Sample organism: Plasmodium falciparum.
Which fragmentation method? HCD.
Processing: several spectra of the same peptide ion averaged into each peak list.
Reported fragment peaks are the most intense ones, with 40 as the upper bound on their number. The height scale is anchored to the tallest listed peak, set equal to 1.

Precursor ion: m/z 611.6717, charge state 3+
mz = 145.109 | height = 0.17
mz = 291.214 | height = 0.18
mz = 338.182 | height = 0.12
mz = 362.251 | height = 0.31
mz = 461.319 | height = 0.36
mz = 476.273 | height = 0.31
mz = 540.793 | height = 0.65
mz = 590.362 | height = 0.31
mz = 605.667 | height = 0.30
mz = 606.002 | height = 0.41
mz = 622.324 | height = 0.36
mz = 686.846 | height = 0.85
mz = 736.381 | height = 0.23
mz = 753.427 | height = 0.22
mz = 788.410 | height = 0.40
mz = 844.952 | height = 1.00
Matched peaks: 291.214 y1 +K(+144.10), 362.251 y2 +A, 461.319 y3 +V, 590.362 y4 +E, 753.427 y5 +Y, 788.410 y10 2+, 476.273 b5 2+, 540.793 b6 2+ +E, 622.324 b7 2+ +Y, 686.846 b8 2+ +E, 736.381 b9 2+ +V, 605.667 prec-H2O 3+, 606.002 prec-NH3 3+, 145.109 tag ion
Best match: (+144.10)-LYK(+144.10)EEEYEVAK(+144.10)
Conf.: very high
Elemental formula: C76[13C]9H133N16[15N]3O25
Calculated monoisotopic mass: 1831.9933 Da
Cleavages seen: 7 of 10